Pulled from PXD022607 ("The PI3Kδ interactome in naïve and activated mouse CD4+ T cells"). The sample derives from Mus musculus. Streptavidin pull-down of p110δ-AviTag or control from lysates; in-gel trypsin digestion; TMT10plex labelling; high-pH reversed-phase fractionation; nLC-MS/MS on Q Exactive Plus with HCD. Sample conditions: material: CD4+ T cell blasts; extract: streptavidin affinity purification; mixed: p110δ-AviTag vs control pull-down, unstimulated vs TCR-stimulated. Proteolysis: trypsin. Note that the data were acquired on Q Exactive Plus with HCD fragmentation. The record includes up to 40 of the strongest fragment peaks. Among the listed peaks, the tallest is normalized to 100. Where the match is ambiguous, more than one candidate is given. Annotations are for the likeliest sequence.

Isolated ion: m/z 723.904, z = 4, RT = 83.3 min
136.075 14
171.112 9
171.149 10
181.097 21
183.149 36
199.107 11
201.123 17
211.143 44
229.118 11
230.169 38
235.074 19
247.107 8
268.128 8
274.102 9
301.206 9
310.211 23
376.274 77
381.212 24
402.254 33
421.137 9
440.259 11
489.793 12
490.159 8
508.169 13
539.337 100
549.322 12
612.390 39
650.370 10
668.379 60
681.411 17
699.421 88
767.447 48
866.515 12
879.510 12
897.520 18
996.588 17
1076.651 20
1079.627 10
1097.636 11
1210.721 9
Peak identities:
* 136.075 = imm(Y)
* 171.112 = int(TP-CO)
* 181.097 = int(TP-H2O)
* 183.149 = int(PL-CO)
* 199.107 = int(TP)
* 201.123 = int(LS)
* 211.143 = int(PL)
* 229.118 = int(VE)
* 230.169 = cleaved tag
* 235.074 = int(SM(+15.99))
* 274.102 = int(SAD)
* 301.206 = b1
* 310.211 = int(VPL)
* 376.274 = y1
* 402.254 = b2
* 421.137 = int(M(+15.99)SAD)
* 539.337 = y2
* 612.390 = b4
* 650.370 = y3-H2O
* 668.379 = y3
* 699.421 = b5
* 767.447 = y4
* 866.515 = y5
* 879.510 = b7-H2O
* 897.520 = b7
* 996.588 = b8
* 1076.651 = y7
* 1079.627 = b9-H2O
* 1097.636 = b9
* 1210.721 = b10
Top hit: (+229.16)-ATPLSPTVTLSM(+15.99)SADVPLVVEYK(+229.16), 99%
Matched intensity: 87%
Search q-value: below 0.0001